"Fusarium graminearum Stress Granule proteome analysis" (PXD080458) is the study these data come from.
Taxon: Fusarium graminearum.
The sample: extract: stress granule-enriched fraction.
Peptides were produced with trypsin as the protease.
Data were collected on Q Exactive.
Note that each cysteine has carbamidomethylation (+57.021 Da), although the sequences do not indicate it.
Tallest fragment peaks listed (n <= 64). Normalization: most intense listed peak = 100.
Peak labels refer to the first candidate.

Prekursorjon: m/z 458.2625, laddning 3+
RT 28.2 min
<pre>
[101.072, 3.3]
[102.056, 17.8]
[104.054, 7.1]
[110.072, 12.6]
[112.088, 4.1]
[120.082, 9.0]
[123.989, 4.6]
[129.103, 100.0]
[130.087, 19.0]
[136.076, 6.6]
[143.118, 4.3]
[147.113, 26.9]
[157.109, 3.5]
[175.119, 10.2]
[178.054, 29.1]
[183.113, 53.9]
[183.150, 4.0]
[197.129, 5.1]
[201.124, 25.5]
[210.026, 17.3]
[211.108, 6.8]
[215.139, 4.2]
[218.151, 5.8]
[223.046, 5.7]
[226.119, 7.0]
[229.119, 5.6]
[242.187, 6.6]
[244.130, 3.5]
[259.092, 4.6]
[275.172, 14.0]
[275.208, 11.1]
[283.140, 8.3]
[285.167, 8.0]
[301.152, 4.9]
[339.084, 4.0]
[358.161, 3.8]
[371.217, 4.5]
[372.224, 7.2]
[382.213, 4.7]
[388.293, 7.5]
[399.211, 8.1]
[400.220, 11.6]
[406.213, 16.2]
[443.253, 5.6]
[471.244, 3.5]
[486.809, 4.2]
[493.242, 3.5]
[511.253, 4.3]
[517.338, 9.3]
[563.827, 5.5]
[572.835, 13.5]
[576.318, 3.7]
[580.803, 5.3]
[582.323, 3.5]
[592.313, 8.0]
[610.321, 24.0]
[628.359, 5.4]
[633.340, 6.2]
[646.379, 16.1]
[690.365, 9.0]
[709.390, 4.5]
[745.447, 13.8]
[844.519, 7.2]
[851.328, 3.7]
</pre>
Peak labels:
a(1): 102.06
y(1)-H2O: 129.10
y(1)-NH3: 130.09
y(1): 147.11
a(2): 201.12
b(2)-H2O: 211.11
b(2): 229.12
y(2): 275.21
int GDK: 301.15
int VEE: 358.16
y(3): 388.29
int VGDK: 400.22
int VEEL: 471.24
y(8)(2+): 486.81
b(9)(2+): 493.24
b(5)-H2O: 511.25
y(4): 517.34
y(10)-H2O(2+): 563.83
y(10)(2+): 572.84
b(6)-H2O: 610.32
y(5): 646.38
b(7)-H2O: 709.39
y(6): 745.45
y(7): 844.52
Proposed sequence: EVGDKVVEELKK 0.99
Mods: none
Molecular formula: C60H105N15O21
Share of listed intensity explained: 51%
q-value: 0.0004
Protein match: 3-isopropylmalate dehydrogenase (FUG_LOCUS103875, A0A2H3FI89)
Observed mass: 1371.766 Da
Stretches of unproven order: E1-V2, G3-D4